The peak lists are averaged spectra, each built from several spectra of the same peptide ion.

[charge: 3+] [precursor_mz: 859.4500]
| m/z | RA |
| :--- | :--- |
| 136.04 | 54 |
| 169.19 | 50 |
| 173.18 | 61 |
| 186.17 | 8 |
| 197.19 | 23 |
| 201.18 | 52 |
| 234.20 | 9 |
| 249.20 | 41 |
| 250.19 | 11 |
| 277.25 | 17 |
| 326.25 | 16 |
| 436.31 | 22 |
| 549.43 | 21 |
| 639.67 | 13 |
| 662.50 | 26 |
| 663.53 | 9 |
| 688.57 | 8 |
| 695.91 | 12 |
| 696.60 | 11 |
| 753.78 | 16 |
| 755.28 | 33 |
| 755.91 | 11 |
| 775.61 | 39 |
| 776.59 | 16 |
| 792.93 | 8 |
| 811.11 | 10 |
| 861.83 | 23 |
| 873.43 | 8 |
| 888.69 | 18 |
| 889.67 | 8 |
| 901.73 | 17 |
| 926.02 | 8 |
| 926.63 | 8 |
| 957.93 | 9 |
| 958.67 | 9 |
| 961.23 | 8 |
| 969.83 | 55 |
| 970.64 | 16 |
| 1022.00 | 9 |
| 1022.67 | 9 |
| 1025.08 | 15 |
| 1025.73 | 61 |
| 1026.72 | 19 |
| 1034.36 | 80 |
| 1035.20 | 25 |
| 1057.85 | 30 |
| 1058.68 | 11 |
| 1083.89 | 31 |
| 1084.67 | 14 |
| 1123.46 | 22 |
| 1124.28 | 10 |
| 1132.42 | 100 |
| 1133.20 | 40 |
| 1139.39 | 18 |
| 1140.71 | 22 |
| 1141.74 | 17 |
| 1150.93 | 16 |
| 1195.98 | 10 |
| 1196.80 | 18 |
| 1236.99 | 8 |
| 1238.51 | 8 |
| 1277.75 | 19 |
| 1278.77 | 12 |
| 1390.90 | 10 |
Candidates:
- SLLPVESETDDLHDHIIILGFGR 0.99
Elemental formula: C115H182N30O37; Explained intensity: 60%; Bond coverage: 18 of 22; Stretches of unproven order: S1-L2, G20-R23
Annotated peaks: 1132.42 is y20^2 | 1034.36 is y18^2 | 1025.73 is y9 | 173.18 is a2 | 969.83 is y17^2 | 201.18 is b2 | 775.61 is y7 | 755.28 is y20^3 | 1083.89 is y19^2 | 662.50 is y6 | 861.83 is y15^2 | 1140.71 is y10 | 436.31 is y4 | 549.43 is y5 | 1277.75 is y11 | 1026.72 is y9 13C | 888.69 is y8 | 901.73 is b16^2 | 1141.74 is y10 13C | 753.78 is y13^2 | 1025.08 is y18-18^2 | 639.67 is y11^2 | 1278.77 is y11 13C | 695.91 is y12^2 | 1390.90 is y12 | 811.11 is y14^2 | 663.53 is y6 13C | 957.93 is b17^2 | 889.67 is y8 13C | 1236.99 is y22-17^2 | 926.02 is y16^2 | 792.93 is y21^3

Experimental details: Derived from Zea mays. Fragmentation used: HCD. Expect fragment mass errors of up to 0.5 m/z.